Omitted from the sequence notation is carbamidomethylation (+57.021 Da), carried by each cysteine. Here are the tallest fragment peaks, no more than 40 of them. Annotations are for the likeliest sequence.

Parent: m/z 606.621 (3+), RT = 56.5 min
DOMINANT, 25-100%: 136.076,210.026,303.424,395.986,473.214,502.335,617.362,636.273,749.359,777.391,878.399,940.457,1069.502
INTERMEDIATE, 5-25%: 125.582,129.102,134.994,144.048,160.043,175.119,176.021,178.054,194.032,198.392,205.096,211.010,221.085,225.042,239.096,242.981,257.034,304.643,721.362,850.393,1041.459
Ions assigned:
136.076 → imm. Y
175.119 → y1
473.214 → b4
502.335 → y4
617.362 → y5
636.273 → b5
721.362 → a6
749.359 → b6
777.391 → y6
878.399 → b7
940.457 → y7
1041.459 → b8
1069.502 → y8
Rank 1: SRNDYIEYCDTLIR, probability 0.99
Mods: only the fixed ones
Elemental formula: C77H120N22O27S
Monoisotopic mass: 1816.8414 Da
Share of listed intensity explained: 63%
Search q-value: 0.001
Observed mass: 1816.841 Da

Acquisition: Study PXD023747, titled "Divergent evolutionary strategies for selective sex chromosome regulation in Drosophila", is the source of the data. The biological source of the sample is Drosophila virilis. Conditions of this sample: treatment: FLAG-only control pull-down; extract: anti-FLAG affinity purification, on-bead tryptic digest. The enzyme used for digestion was trypsin. Spectra were recorded on Q Exactive HF using HCD fragmentation.